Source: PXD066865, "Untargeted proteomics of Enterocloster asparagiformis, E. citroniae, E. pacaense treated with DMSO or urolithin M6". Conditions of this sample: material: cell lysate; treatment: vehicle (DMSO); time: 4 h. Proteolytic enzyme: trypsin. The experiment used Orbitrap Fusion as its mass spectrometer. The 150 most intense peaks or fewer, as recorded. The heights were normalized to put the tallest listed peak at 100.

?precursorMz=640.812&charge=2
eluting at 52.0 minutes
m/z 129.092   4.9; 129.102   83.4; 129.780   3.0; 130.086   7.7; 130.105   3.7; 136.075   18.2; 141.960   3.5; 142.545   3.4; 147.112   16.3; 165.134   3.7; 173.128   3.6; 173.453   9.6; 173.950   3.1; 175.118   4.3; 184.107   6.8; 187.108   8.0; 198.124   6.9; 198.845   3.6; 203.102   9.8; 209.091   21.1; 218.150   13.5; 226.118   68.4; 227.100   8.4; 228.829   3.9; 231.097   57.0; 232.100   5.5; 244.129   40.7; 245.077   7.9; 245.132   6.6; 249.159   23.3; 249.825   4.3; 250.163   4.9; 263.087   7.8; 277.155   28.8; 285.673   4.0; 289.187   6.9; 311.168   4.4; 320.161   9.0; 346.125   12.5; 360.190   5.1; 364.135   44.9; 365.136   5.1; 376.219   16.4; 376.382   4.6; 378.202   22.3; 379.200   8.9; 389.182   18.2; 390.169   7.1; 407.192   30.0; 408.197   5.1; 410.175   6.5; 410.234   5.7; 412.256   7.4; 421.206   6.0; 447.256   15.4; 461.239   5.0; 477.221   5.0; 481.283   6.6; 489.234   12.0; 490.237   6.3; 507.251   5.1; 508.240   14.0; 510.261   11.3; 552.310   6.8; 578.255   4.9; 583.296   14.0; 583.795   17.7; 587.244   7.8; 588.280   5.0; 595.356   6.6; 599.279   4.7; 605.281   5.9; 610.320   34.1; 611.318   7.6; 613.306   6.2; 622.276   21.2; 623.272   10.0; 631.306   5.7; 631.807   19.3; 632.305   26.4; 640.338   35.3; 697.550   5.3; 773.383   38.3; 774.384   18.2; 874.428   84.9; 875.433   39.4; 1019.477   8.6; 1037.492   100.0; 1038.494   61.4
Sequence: N[+0.9840]KYTYYASAAK - 98%
Mods: deamidation on N1 | Elemental formula: C59H85N13O19 | Theoretical neutral mass: 1279.6085 Da | Bond coverage: 10 of 10 | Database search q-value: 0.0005
Fragment matches:
| m/z | ion |
|---|---|
| 129.102 | y1-18 |
| 130.086 | y1-17 |
| 130.105 | y1-18 M+1 |
| 136.075 | Y immonium |
| 147.112 | y1 |
| 218.150 | y2 |
| 226.118 | b2-18 |
| 227.100 | b2-17 |
| 244.129 | b2 |
| 245.132 | b2 M+1 |
| 289.187 | y3 |
| 376.219 | y4 |
| 379.200 | a3 |
| 389.182 | b3-18 |
| 390.169 | b3-17 |
| 407.192 | b3 |
| 408.197 | b3 M+1 |
| 447.256 | y5 |
| 508.240 | b4 |
| 583.296 | y10^2+ |
| 583.795 | y10^2+ M+1 |
| 610.320 | y6 |
| 611.318 | y6 M+1 |
| 631.807 | p-18^2+ |
| 632.305 | p-18^2+ M+1 |
| 773.383 | y7 |
| 774.384 | y7 M+1 |
| 874.428 | y8 |
| 875.433 | y8 M+1 |
| 1019.477 | y9-18 |
| 1037.492 | y9 |
| 1038.494 | y9 M+1 |